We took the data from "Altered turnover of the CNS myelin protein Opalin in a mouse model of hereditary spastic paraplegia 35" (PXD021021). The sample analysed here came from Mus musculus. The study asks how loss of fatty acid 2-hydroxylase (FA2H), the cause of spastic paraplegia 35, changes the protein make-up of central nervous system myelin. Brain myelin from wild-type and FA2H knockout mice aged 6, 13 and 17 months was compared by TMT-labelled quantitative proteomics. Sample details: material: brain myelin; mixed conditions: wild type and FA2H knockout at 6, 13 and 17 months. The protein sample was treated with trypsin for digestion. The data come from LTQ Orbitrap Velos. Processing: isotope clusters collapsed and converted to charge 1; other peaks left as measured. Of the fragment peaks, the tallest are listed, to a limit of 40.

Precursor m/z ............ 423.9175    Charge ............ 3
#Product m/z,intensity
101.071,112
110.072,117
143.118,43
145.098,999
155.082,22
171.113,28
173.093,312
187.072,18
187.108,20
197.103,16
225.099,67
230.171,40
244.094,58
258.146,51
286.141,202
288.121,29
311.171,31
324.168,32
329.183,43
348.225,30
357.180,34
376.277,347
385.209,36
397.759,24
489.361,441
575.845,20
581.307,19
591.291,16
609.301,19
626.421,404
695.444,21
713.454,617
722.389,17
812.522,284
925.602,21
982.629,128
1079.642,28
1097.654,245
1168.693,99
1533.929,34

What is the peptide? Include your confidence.
TADGIVSHLK[TMT6plex]
Assignment confidence: confident
Runners-up: -

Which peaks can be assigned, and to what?
ion	m/z
y1	376.277
y2	489.361
y3	626.421
y4	713.454
y5	812.522
y6	925.602
y7	982.629
y8	1097.654
y9	1168.693
b2	173.093
b3	288.121
y4-H2O	695.444
y4-H2O(2+)	348.225
y5-H2O(2+)	397.759
y8-H2O	1079.642
y9-H2O(2+)	575.845
b2-H2O	155.082
a2	145.098
internal-GI-CO	143.118
internal-GI	171.113
internal-AD	187.072
internal-VS	187.108
internal-SH-CO	197.103
internal-SH	225.099
internal-ADG	244.094
internal-DGI	286.141
internal-VSH	324.168
internal-ADGI	357.180
internal-DGIV	385.209
imm. H	110.072
tag ion	230.171

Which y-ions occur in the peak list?
y1, y2, y3, y4, y5, y6, y7, y8 and y9.

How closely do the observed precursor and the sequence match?
A theoretical m/z of 423.9170 puts the error at +1.2 ppm.